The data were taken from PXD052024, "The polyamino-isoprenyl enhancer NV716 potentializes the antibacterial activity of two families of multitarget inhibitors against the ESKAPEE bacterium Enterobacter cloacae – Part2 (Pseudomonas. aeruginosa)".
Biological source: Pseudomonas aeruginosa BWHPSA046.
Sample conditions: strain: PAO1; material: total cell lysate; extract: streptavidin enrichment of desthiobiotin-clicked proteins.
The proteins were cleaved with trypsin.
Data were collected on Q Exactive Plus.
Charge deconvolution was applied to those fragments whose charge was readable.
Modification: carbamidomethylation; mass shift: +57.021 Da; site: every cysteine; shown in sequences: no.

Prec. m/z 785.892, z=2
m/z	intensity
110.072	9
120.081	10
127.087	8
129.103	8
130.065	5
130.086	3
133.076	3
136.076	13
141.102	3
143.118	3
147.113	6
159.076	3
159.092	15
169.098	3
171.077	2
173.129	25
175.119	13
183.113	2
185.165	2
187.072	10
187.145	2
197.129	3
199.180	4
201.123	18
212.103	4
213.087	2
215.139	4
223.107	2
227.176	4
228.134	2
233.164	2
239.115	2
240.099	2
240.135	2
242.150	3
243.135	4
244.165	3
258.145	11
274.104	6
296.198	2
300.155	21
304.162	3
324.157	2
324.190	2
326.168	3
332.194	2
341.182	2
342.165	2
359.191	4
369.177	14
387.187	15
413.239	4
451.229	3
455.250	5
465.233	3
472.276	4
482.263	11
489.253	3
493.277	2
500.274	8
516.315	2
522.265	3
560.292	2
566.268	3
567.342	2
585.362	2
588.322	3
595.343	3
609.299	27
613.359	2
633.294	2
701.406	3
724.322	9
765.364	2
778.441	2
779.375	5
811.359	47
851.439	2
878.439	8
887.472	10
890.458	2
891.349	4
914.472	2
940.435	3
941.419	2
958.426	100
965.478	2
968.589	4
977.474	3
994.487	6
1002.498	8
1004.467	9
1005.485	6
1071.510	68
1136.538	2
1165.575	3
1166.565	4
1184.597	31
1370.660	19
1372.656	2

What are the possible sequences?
{"SLGELLFSDSAFER": 0.99}

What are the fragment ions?
120.081,Imm-F
159.076,internal-SA
173.129,a2
175.119,y1
183.113,b2-H2O
187.072,internal-GE
199.180,internal-LL-CO
201.123,b2
215.139,internal-EL-CO
227.176,internal-LL
240.135,b3-H2O
243.135,internal-EL
258.145,b3
274.104,internal-DSA
300.155,internal-LGE
304.162,y2
359.191,a4
369.177,b4-H2O
387.187,b4
413.239,internal-LGEL
451.229,y3
472.276,a5
482.263,b5-H2O
500.274,b5
522.265,y4
585.362,a6
595.343,b6-H2O
609.299,y5
613.359,b6
724.322,y6
811.359,y7
958.426,y8
1071.510,y9
1184.597,y10
1370.660,y12

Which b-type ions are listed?
b2, b3, b4, b5 and b6.